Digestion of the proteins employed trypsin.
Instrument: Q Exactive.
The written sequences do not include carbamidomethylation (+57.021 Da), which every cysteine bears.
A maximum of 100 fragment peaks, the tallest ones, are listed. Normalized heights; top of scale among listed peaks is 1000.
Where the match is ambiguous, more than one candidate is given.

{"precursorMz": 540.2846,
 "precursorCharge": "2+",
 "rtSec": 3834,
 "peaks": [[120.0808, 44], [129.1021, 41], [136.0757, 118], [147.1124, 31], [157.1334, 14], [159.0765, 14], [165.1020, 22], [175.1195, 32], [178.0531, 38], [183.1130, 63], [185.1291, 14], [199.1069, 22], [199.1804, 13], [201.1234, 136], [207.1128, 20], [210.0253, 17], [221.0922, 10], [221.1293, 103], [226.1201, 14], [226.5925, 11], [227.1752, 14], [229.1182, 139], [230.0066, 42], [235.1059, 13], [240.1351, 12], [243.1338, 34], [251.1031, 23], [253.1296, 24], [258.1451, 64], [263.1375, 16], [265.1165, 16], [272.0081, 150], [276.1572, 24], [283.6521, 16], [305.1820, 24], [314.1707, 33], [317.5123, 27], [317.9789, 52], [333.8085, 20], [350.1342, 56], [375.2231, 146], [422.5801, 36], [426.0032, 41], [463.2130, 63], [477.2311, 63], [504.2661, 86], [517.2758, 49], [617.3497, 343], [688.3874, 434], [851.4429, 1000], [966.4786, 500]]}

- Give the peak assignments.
  y1 +K	147.1124
y2 +E	276.1572
y3 +V	375.2231
y4 +E	504.2661
y5 +L	617.3497
y6 +A	688.3874
y7 +Y	851.4429
y8 +D	966.4786
b2 +LD	229.1182
y1-18	129.1021
y2-18	258.1451
a2	201.1234
int AL-28	157.1334
int AL	185.1291
int YA-28	207.1128
int YA	235.1059
int LE	243.1338
int ALE	314.1707
int DYA	350.1342
int YALE	477.2311
imm(Y)	136.0757

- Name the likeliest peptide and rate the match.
  1) LDYALEVEK [very strong, 99%]

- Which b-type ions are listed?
  b2.